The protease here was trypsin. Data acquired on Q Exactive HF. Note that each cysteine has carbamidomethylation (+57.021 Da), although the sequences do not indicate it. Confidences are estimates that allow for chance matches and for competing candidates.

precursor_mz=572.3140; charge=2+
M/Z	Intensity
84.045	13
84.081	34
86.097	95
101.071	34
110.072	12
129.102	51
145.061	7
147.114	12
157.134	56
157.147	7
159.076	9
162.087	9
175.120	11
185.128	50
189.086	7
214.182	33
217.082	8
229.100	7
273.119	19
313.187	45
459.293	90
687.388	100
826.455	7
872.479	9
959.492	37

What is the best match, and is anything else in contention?
LASGQPMPSKK - 99%

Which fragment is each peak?
* 84.045 = immonium Q-17
* 84.081 = immonium K-17
* 86.097 = immonium L/I
* 101.071 = immonium Q
* 129.102 = y1-18
* 145.061 = SG internal
* 147.114 = y1
* 157.134 = a2
* 159.076 = AS internal
* 185.128 = b2
* 229.100 = PM internal
* 273.119 = SGQ internal
* 313.187 = PSK internal
* 459.293 = y4
* 687.388 = y6
* 872.479 = y8
* 959.492 = y9